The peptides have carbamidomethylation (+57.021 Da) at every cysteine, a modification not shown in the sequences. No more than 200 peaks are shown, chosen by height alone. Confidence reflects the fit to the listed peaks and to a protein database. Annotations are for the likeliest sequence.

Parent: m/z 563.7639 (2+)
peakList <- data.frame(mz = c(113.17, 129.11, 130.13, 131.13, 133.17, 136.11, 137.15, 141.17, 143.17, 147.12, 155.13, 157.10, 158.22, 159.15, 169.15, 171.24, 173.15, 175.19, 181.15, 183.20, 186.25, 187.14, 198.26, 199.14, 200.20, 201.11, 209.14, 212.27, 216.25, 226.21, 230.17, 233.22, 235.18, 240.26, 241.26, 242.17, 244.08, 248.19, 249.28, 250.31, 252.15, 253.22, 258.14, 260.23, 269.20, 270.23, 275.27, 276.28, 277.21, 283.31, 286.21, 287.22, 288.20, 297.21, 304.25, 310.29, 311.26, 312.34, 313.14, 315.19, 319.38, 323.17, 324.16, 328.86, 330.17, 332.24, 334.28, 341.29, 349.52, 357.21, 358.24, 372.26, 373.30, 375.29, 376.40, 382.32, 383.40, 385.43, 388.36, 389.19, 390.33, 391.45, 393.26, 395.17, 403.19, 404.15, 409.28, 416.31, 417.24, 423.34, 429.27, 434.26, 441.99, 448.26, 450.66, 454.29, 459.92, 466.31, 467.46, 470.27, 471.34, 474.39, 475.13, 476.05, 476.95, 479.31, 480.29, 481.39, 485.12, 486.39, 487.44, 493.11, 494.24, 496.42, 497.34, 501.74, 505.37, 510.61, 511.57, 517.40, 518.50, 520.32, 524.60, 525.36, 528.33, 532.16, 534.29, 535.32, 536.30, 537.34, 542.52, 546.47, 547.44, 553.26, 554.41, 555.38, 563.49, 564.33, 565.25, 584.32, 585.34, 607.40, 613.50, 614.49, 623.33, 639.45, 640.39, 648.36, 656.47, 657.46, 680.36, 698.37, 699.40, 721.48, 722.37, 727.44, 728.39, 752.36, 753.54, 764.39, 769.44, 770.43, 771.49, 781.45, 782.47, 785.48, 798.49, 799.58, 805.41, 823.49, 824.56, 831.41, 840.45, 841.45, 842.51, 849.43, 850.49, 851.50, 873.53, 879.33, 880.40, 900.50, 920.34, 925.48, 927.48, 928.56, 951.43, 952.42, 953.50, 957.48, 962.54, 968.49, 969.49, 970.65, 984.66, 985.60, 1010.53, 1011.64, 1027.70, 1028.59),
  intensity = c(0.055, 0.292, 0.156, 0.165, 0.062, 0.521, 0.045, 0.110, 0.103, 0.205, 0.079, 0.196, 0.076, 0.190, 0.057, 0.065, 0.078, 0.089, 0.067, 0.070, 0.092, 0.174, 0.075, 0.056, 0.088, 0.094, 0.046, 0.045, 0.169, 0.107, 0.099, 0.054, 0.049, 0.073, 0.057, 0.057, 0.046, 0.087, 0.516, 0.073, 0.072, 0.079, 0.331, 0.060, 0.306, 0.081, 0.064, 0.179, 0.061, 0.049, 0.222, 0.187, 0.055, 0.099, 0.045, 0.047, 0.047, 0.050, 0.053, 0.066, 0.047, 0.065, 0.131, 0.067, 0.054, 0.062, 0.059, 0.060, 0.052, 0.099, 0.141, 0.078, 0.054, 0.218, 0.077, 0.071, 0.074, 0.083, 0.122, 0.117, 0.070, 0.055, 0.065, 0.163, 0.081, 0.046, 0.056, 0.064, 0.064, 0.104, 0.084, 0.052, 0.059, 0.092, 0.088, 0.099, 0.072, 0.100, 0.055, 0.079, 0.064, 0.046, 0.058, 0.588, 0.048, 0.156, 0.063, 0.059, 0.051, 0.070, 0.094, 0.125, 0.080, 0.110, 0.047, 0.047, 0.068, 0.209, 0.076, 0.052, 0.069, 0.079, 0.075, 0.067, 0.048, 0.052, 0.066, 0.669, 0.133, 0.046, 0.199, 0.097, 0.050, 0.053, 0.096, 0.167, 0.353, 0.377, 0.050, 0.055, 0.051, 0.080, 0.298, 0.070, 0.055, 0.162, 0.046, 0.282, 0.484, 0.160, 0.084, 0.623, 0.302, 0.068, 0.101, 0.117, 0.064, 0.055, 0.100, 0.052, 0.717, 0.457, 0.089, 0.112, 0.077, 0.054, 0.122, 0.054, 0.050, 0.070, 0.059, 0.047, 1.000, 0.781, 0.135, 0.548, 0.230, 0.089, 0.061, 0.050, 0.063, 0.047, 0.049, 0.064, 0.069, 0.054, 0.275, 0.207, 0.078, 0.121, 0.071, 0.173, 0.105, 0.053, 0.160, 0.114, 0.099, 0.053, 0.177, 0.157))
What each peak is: 147.12 [y1+ +K]; 276.28 [y2+ +E]; 375.29 [y3+ +V]; 535.32 [y4+ +C]; 698.37 [y5+ +Y]; 769.44 [y6+ +A]; 385.43 [y6++]; 840.45 [y7+ +A]; 968.49 [y8+ +Q]; 159.15 [b2+ +AS]; 287.22 [b3+ +Q]; 358.24 [b4+ +A]; 429.27 [b5+ +A]; 680.36 [y5-H2O+]; 141.17 [b2-H2O+]; 269.20 [b3-H2O+]; 131.13 [a2+]; 136.11 [immonium Y]; 376.40 [y3+ M+1]; 536.30 [y4+ M+1]; 699.40 [y5+ M+1]; 770.43 [y6+ M+1]; 969.49 [y8+ M+1]
Proposed peptides: {"ASQAAYCVEK": "near certain"}
Mods: only the fixed ones
Theoretical neutral mass: 1125.5125 Da
Precursor mass error: +0.7 ppm
Matched intensity: 27%
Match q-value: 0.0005
Protein's organism: Homo sapiens
Termini: one end was not made by the enzyme

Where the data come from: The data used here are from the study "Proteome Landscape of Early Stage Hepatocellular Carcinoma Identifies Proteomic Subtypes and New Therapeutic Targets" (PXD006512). Taxon: Homo sapiens. Digestion: trypsin. MS2 spectra: HCD, acquired on Orbitrap Fusion. Expect fragment mass errors of up to 0.5 m/z.